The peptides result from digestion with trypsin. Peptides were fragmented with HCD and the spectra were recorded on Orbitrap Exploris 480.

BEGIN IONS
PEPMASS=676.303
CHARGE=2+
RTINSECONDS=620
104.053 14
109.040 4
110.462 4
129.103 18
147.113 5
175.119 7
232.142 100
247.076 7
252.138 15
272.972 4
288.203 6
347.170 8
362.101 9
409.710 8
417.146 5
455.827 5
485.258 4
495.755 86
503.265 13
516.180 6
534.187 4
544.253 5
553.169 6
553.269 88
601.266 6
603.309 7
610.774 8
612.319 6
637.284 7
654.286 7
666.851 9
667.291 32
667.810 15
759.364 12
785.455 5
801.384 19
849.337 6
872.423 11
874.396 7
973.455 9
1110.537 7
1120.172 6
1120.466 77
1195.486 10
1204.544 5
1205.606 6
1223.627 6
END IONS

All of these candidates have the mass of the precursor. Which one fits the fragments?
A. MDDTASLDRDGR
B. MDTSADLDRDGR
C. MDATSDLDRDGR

The answer is A.

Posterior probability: 0.99
Peak identities: 104.05: imm(M), 175.12: y1, 232.14: y2, 247.08: b2, 347.17: y3, 362.10: b3, 409.71: y7^2+, 485.26: y4-H2O, 495.76: y9^2+, 503.27: y4, 516.18: b5-H2O, 534.19: b5, 544.25: y10-H2O^2+, 553.27: y10^2+, 601.27: y5-NH3, 610.77: y11^2+, 667.29: prec-H2O^2+, 801.38: y7-NH3, 849.34: b8, 872.42: y8-NH3, 973.46: y9-NH3, 1120.47: b10